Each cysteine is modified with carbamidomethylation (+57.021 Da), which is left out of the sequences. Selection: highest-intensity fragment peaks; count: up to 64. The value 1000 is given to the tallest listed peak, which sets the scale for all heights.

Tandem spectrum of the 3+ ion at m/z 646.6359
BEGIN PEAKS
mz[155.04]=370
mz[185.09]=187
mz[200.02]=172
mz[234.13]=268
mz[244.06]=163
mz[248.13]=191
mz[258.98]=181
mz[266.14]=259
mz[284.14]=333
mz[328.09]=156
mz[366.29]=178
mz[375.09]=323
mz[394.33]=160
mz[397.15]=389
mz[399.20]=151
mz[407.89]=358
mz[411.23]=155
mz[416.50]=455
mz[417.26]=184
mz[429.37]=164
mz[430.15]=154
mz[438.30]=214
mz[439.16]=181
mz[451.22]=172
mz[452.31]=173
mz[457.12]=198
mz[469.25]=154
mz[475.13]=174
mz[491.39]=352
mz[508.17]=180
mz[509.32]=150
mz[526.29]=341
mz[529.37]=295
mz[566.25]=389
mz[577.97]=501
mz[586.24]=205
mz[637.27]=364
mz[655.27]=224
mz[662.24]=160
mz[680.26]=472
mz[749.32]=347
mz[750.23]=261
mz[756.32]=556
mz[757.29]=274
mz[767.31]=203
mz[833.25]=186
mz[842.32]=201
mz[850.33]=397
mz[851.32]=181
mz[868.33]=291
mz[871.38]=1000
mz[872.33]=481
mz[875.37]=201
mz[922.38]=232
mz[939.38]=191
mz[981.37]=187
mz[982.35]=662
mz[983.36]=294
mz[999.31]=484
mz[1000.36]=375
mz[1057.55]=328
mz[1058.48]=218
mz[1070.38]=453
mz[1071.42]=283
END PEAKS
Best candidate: K(+8.01)QGEDNSTAQDTEELEK(+8.01)
Estimated confidence: very high, 99%
Theoretical neutral mass: 1936.8833 Da; Protein's organism: Homo sapiens; Neutral mass: 1936.886 Da; Residues the ladder does not order: K1-E4
Peak labels:
155.04  y1
248.13  b2-NH3
266.14  y2-H2O
284.14  y2
328.09  y5++
397.15  y3
451.22  b4
526.29  y4
566.25  b5
586.24  y10++
655.27  y5
662.24  b6-H2O
680.26  b6
749.32  b7-H2O
756.32  y6
757.29  y6 isotope
767.31  b7
868.33  b8
871.38  y7
872.33  y7 isotope
922.38  b9-NH3
939.38  b9
981.37  y8-H2O
999.31  y8
1000.36  y8 isotope
1070.38  y9
1071.42  y9 isotope

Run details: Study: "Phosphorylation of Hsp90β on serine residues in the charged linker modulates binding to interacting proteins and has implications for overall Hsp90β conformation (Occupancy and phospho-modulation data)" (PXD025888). Organism of origin: Homo sapiens. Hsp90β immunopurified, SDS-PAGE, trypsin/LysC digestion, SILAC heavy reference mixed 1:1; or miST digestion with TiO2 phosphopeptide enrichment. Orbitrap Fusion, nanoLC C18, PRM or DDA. Recorded on Orbitrap Fusion. Fragments were measured at unit resolution, so match them within 0.5 m/z.